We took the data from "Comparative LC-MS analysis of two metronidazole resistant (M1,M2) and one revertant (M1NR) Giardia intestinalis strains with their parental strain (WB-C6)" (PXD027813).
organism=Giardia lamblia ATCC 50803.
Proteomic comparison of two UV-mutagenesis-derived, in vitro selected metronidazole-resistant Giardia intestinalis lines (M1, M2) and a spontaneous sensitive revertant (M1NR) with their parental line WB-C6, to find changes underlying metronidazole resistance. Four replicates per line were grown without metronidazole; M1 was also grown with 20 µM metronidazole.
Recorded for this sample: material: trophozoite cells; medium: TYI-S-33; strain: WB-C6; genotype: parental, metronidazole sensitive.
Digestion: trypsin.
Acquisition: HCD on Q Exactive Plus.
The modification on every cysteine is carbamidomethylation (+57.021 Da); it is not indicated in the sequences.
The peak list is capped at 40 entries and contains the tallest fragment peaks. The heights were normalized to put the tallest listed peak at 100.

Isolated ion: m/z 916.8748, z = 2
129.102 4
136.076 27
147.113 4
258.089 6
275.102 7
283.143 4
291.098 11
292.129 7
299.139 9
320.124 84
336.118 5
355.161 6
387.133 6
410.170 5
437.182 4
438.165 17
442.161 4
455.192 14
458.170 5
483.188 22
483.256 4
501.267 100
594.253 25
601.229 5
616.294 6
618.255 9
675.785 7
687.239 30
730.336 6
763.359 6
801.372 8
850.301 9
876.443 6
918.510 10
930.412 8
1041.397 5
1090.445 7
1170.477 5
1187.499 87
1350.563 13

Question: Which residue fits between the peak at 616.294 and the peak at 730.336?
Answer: The spacing of 114.042 matches asparagine (N), whose residue mass is 114.043.

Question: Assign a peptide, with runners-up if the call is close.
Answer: DGFYYPCEANDPGAEK
Probability correct: 99%

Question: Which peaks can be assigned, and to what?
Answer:
- 501.267: y5
- 1187.499: y11
- 320.124: b3
- 687.239: PCEAND internal
- 136.076: immonium Y
- 594.253: y11++
- 483.188: b4
- 455.192: a4
- 1350.563: y12
- 801.372: y8
- 930.412: y9
- 675.785: y12++
- 1090.445: y10
- 292.129: a3
- 258.089: PC internal
- 355.161: PGAE internal
- 387.133: PCE internal
- 730.336: y7
- 616.294: y6
- 458.170: PCEA internal
- 1170.477: y11-NH3
- 483.256: y5-H2O
- 129.102: y1-H2O
- 147.113: y1

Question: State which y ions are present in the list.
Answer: y1, y5, y6, y7, y8, y9, y10, y11 and y12.